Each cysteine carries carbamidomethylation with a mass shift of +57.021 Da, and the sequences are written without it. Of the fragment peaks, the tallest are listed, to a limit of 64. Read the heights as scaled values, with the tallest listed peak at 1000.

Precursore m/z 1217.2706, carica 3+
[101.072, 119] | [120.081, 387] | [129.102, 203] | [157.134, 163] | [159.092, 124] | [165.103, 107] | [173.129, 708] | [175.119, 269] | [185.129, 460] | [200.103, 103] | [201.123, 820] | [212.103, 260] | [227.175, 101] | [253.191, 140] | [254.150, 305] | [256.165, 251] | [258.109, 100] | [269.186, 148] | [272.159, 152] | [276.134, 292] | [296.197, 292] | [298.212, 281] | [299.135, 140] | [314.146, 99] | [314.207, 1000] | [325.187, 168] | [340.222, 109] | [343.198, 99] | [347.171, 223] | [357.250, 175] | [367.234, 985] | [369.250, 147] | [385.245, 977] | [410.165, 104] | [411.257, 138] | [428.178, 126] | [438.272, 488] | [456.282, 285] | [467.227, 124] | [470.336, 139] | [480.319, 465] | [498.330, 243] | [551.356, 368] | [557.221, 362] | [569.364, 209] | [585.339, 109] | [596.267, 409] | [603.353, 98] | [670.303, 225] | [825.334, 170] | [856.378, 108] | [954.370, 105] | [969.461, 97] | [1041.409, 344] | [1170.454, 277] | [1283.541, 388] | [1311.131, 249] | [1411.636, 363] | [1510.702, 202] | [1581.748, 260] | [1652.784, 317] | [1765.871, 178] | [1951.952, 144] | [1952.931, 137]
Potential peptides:
1. SILALAFQANPNSEEIWLAAVKLESENDEYER	confident
Modifications: none
Formula: C162H249N41O55
Mass error: -1.3 ppm
Explained intensity: 82%
Backbone bonds with an ion: 20 of 31
Protein match: Pre-mRNA-processing factor 6 (PRPF6, O94906)
Location: 629-660
Precursor neutral mass: 3648.790 Da
Matched peaks:
[101.072, 119] (imm(Q)) | [120.081, 387] (imm(F)) | [129.102, 203] (none) | [157.134, 163] (int. LA-28) | [159.092, 124] (imm(W)) | [165.103, 107] (none) | [173.129, 708] (a2) | [175.119, 269] (y1) | [185.129, 460] (int. LA) | [200.103, 103] (int. QA) | [201.123, 820] (b2) | [212.103, 260] (int. NP) | [227.175, 101] (int. IL) | [253.191, 140] (none) | [254.150, 305] (none) | [256.165, 251] (int. ALA) | [258.109, 100] (none) | [269.186, 148] (none) | [272.159, 152] (none) | [276.134, 292] (int. FQ) | [296.197, 292] (b3-18) | [298.212, 281] (int. ILA) | [299.135, 140] (int. PNS) | [314.146, 99] (int. QAN) | [314.207, 1000] (b3) | [325.187, 168] (none) | [340.222, 109] (none) | [343.198, 99] (none) | [347.171, 223] (int. AFQ) | [357.250, 175] (a4) | [367.234, 985] (b4-18) | [369.250, 147] (int. LALA) | [385.245, 977] (b4) | [410.165, 104] (none) | [411.257, 138] (none) | [428.178, 126] (int. PNSE) | [438.272, 488] (none) | [456.282, 285] (none) | [467.227, 124] (y3) | [470.336, 139] (a5) | [480.319, 465] (b5-18) | [498.330, 243] (b5) | [551.356, 368] (b6-18) | [557.221, 362] (int. PNSEE) | [569.364, 209] (b6) | [585.339, 109] (none) | [596.267, 409] (y4) | [603.353, 98] (none) | [670.303, 225] (int. PNSEEI) | [825.334, 170] (y6) | [856.378, 108] (none) | [954.370, 105] (y7) | [969.461, 97] (none) | [1041.409, 344] (y8) | [1170.454, 277] (y9) | [1283.541, 388] (y10) | [1311.131, 249] (y22(2+)) | [1411.636, 363] (y11) | [1510.702, 202] (y12) | [1581.748, 260] (y13) | [1652.784, 317] (y14) | [1765.871, 178] (y15) | [1951.952, 144] (y16) | [1952.931, 137] (none)

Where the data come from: Sample source (organism): Homo sapiens. Sample details: material: peripheral blood mononuclear cells; treatment: inflammatory stimulation plus dexamethasone; extract: nuclear proteins; method: Q Exactive LC-MS/MS. The peptides result from digestion with trypsin. Peptide fragmentation: HCD.